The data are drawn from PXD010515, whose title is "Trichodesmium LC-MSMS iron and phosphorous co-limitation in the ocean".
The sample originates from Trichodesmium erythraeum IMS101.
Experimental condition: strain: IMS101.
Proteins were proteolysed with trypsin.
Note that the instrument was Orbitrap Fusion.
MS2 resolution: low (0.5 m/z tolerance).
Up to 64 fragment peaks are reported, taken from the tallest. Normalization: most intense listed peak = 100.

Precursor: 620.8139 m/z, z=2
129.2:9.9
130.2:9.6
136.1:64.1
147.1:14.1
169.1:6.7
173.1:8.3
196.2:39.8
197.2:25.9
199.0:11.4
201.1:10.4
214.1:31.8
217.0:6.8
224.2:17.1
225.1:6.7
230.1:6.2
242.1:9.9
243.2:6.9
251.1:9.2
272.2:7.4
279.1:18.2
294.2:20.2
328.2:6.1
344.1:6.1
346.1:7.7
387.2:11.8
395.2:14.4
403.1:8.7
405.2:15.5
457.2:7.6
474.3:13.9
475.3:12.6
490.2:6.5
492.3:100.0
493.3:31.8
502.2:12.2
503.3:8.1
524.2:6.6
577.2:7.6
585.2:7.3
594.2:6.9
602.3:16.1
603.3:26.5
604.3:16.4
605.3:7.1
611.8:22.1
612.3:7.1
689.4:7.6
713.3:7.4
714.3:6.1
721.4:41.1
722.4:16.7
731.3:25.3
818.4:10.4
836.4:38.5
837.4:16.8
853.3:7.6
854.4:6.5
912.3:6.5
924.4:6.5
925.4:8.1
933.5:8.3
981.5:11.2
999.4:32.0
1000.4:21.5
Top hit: QLYDTQPTFK, probability 99%
PTMs: none; Elemental formula: C57H85N13O18; Monoisotopic mass: 1239.6136 Da; Explained intensity: 63%; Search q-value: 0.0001; Protein match: Beta-ketoacyl synthase (Tery_3819, Q10Y11); Protein's organism: Trichodesmium erythraeum; Residues the ladder does not order: Q1-L2, T5-Q6
Identified fragments: imm Y = 136.1; y1+ = 147.1; a2+ = 214.1; b2-H2O+ = 224.2; b2+ = 242.1; y2+ = 294.2; b3-H2O+ = 387.2; y3+ = 395.2; b3+ = 405.2; y4-H2O+ = 474.3; y4+ = 492.3; y4+ M+1 = 493.3; b4-H2O+ = 502.2; y5-H2O+ = 602.3; b5-H2O+ or y5-NH3+ = 603.3; precursor-H2O++ = 611.8; y6+ = 721.4; y6+ M+1 = 722.4; b6-H2O+ = 731.3; y7-H2O+ or a7+ = 818.4; y7+ = 836.4; y7+ M+1 = 837.4; y8-H2O+ = 981.5; y8+ = 999.4; y8+ M+1 = 1000.4